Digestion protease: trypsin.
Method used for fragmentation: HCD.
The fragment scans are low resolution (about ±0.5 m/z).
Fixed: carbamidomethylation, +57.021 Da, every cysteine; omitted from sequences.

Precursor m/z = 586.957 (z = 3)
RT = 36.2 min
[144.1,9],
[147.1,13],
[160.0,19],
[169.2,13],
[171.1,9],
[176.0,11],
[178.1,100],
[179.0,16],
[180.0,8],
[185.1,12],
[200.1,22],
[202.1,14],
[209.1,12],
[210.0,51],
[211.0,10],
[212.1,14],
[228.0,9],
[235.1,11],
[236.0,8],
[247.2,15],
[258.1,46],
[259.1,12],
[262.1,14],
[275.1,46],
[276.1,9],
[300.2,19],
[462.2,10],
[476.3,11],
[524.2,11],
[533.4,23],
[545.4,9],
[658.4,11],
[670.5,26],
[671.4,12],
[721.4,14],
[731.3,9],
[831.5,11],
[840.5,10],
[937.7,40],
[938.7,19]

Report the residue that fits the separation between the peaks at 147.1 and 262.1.
The gap comes to 115.0. The residue that fits is aspartate (D), residue mass 115.0.

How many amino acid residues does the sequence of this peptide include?
Residue count: 16.

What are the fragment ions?
  147.1 y1
  247.2 a2
  262.1 y2
  275.1 b2
  462.2 y4
  533.4 y5
  545.4 b10^2
  670.5 y6
  671.4 y6 iso1
  721.4 b6
  840.5 y8
  937.7 y9
  938.7 y9 iso1

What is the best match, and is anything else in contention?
{"HHPSDFTPAVHASLDK": "firm"}

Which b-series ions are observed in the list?
b2, b6 and b10.

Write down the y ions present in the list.
y1, y2, y4, y5, y6, y8 and y9.

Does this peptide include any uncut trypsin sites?
No site was missed.